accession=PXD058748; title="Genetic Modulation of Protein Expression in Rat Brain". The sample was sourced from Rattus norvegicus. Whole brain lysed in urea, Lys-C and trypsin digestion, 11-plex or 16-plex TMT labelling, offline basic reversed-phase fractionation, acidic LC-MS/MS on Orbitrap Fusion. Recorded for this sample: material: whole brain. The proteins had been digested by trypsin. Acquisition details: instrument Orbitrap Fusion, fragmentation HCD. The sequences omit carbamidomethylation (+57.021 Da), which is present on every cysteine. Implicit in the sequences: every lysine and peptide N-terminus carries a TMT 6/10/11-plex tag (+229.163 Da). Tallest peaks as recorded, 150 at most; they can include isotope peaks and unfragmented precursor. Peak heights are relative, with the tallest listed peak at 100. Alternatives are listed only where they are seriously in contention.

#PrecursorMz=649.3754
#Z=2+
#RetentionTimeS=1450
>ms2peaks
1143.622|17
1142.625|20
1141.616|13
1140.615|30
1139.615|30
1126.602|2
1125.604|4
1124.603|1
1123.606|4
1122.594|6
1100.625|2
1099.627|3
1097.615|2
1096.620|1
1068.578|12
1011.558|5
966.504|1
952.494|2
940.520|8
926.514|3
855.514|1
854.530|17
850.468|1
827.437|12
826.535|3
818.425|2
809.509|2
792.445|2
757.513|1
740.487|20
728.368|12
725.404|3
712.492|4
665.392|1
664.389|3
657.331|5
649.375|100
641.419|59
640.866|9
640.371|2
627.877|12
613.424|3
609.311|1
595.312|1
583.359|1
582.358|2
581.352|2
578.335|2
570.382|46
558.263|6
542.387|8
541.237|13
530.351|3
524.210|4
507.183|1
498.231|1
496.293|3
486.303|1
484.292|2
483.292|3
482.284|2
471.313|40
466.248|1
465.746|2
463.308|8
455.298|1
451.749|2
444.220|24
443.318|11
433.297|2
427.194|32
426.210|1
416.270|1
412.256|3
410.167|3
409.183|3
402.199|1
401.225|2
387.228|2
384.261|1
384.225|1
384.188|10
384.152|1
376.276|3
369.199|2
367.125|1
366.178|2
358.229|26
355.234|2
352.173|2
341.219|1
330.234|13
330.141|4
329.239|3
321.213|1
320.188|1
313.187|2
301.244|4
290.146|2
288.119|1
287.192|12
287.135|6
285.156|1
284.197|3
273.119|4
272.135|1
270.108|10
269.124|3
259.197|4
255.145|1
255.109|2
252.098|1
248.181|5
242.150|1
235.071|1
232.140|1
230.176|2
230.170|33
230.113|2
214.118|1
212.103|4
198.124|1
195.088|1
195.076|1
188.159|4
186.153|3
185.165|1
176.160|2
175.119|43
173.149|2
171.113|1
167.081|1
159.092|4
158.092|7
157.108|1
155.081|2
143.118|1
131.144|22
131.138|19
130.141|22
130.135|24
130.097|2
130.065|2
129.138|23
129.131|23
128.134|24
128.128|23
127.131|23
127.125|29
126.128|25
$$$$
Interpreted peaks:
m/z 175.119: y1 +R
m/z 290.146: y2 +D
m/z 444.220: y4 +PG
m/z 558.263: y5 +N
m/z 657.331: y6 +V
m/z 728.368: y7 +A
m/z 827.437: y8 +V
m/z 940.520: y9 +L
m/z 1011.558: y10 +A
m/z 287.192: b1 +G
m/z 358.229: b2 +A
m/z 471.313: b3 +L
m/z 570.382: b4 +V
m/z 641.419: b5 +A
m/z 740.487: b6 +V
m/z 854.530: b7 +N
m/z 157.108: y1-18
m/z 158.092: y1-17
m/z 272.135: y2-18
m/z 273.119: y2-17
m/z 330.141: y3-17
m/z 426.210: y4-18
m/z 427.194: y4-17
m/z 541.237: y5-17
m/z 259.197: a1
m/z 330.234: a2
m/z 443.318: a3
m/z 542.387: a4
m/z 613.424: a5
m/z 712.492: a6
m/z 826.535: a7
m/z 640.371: prec-18^2
m/z 640.866: prec-17^2
m/z 649.375: prec^2
m/z 143.118: int VA-28
m/z 155.081: int PG
m/z 171.113: int VA
m/z 212.103: int NP
m/z 214.118: int VN
m/z 269.124: int NPG
m/z 270.108: int PGD
m/z 284.197: int ALV
m/z 285.156: int AVN
m/z 355.234: int ALVA
m/z 384.152: int NPGD
m/z 384.225: int VAVN
m/z 230.170: cleaved tag
m/z 126.128: reporter
m/z 127.125: reporter
m/z 127.131: reporter
m/z 128.128: reporter
m/z 128.134: reporter
m/z 129.131: reporter
m/z 129.138: reporter
m/z 130.135: reporter
m/z 130.141: reporter
m/z 131.138: reporter
m/z 131.144: reporter
Peptide call: GALVAVNPGDR (0.99)
Elemental formula: C53[13C]4H97N16[15N]O17 | Mass error: +0.7 ppm | Intensity explained: 73% | Backbone bonds with an ion: 9 of 10 | Residues the ladder does not order: P8-G9